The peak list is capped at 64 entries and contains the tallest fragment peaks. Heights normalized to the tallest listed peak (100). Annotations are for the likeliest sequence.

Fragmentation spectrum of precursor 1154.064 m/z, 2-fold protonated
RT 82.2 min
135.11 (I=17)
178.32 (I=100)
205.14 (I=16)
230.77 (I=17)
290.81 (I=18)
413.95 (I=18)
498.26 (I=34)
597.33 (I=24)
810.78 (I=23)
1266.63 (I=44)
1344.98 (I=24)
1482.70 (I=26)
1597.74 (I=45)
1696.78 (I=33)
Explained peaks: 498.26 -> b(5) | 597.33 -> PSEAIV internal | 1266.63 -> y(14) | 1482.70 -> y(16) | 1597.74 -> y(17) | 1696.78 -> y(18)
Rank 1: LPSEAIVDTN[Deamidated]GAGDAFAGGFLGAR
Match confidence: 60%
Next best: nothing close

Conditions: Species listed for the study: Yarrowia lipolytica and Rhodotorula toruloides. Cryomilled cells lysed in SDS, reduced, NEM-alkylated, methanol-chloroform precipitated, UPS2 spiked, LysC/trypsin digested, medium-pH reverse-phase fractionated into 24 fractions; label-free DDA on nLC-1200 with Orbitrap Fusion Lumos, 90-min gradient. Recorded for this sample: strain: IFO0880; material: cells; method: label-free data-dependent acquisition, Orbitrap Fusion Lumos. Protease used: trypsin. How were the ions fragmented? By HCD.